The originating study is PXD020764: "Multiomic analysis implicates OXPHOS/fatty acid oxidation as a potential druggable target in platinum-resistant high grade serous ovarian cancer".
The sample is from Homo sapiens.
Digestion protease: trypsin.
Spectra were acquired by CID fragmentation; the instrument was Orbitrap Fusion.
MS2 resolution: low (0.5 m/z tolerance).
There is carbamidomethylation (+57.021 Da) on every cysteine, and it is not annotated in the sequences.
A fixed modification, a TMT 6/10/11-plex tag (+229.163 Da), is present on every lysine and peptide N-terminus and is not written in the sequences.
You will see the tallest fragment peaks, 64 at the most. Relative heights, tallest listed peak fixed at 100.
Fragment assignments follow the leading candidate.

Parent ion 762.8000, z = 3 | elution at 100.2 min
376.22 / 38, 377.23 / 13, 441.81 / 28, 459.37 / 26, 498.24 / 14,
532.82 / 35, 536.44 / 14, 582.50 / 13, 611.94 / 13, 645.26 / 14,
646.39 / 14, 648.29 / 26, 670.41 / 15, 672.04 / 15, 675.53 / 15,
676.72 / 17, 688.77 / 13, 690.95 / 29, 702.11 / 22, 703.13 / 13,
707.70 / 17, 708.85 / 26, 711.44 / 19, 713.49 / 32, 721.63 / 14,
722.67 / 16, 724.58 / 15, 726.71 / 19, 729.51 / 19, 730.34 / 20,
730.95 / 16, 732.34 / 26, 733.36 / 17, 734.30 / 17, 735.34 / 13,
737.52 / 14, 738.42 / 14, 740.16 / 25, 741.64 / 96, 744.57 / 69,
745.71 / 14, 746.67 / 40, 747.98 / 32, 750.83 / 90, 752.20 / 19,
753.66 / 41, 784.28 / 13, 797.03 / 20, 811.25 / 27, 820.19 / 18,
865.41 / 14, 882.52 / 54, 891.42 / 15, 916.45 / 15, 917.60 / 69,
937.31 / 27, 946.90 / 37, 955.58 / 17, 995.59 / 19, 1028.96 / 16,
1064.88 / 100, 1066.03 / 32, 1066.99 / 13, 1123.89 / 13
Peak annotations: 376.22 is y1+, 377.23 is y1+ isotope, 498.24 is b7++, 532.82 is y5++, 582.50 is y6++, 611.94 is b9++, 646.39 is y7++, 648.29 is b4+, 738.42 is y9++, 820.19 is y10++, 882.52 is b6+, 917.60 is y4+, 937.31 is y12++, 995.59 is b7+, 1064.88 is y5+, 1066.03 is y5+ isotope
Rank 1: AIYAYALQVFPSKK 99%
Modified residues: only the fixed ones; Matched intensity: 30%; Backbone bonds with an ion: 9 of 13; Observed mass: 2285.378 Da